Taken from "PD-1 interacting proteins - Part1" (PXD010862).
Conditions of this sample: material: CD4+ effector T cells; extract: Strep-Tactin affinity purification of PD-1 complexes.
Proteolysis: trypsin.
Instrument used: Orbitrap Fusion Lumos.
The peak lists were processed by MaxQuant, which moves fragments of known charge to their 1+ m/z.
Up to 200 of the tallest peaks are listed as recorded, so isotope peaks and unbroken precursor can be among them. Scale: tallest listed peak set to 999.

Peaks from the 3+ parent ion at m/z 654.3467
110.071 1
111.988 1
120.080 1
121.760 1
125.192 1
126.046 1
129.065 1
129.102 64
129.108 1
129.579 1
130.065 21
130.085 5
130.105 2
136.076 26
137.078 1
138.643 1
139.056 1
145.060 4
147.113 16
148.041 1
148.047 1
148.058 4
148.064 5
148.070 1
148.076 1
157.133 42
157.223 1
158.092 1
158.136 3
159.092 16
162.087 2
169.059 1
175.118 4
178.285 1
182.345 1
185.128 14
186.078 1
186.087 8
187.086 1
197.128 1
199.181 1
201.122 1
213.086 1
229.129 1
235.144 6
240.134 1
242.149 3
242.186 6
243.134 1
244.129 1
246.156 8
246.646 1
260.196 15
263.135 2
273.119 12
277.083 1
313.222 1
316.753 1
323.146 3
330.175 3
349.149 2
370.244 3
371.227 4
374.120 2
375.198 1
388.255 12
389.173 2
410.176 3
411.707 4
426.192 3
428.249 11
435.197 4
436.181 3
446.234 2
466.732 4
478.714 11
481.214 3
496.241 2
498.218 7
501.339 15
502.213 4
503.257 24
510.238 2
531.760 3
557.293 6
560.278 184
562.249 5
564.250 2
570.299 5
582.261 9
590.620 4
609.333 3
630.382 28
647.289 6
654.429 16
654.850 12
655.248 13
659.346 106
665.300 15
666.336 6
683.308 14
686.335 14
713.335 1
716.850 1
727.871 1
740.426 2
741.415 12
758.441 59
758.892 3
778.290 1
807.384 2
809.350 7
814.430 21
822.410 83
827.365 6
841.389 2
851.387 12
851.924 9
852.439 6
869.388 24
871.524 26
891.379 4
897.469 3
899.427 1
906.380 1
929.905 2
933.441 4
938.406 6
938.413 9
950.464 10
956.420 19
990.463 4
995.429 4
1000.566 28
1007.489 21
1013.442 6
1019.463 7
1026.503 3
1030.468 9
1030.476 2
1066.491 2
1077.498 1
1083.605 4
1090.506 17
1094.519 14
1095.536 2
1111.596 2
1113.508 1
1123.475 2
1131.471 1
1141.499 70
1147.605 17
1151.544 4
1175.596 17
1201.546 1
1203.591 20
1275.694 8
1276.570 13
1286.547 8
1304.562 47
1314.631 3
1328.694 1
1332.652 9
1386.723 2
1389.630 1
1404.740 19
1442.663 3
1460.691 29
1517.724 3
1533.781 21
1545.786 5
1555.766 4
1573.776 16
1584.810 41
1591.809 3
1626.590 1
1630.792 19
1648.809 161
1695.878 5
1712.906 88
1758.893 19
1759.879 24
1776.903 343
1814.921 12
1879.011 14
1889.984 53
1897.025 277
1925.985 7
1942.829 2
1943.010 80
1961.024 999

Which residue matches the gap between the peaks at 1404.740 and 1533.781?
Subtraction gives 129.041, which matches the residue mass of glutamate (E) (129.043).

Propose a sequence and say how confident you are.
* ALKDEEKM[+15.9949]ELQEIQLK, probability 0.99

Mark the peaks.
129.102 [y1-H2O], 130.085 [y1-NH3], 147.113 [y1], 157.133 [a2], 158.136 [a2 iso1], 185.128 [b2], 242.186 [y2-H2O], 260.196 [y2], 313.222 [b3], 370.244 [y3-H2O], 371.227 [y3-NH3], 374.120 [DEE internal], 388.255 [y3], 428.249 [b4], 501.339 [y4], 502.213 [KDEE internal], 557.293 [b5], 630.382 [y5], 686.335 [b6], 740.426 [y6-H2O], 741.415 [y6-NH3], 758.441 [y6], 814.430 [b7], 871.524 [y7], 897.469 [b8-CH4SO], 1000.566 [y8], 1026.503 [b9-CH4SO], 1083.605 [y9-CH4SO], 1090.506 [b9], 1147.605 [y9], 1175.596 [a10], 1203.591 [b10], 1275.694 [y10], 1314.631 [b11-NH3], 1386.723 [y11-H2O], 1404.740 [y11], 1460.691 [b12], 1533.781 [y12], 1545.786 [a13], 1555.766 [b13-H2O], 1573.776 [b13], 1584.810 [y13-CH4SO], 1630.792 [y13-H2O], 1648.809 [y13], 1712.906 [y14-CH4SO], 1758.893 [y14-H2O], 1759.879 [y14-NH3], 1776.903 [y14], 1814.921 [b15], 1889.984 [y15], 1961.024 [p]

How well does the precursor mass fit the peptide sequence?
The calculated value is m/z 654.3468, and the resulting error is -0.2 ppm.

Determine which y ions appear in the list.
y1, y2, y3, y4, y5, y6, y7, y8, y9, y10, y11, y12, y13, y14 and y15.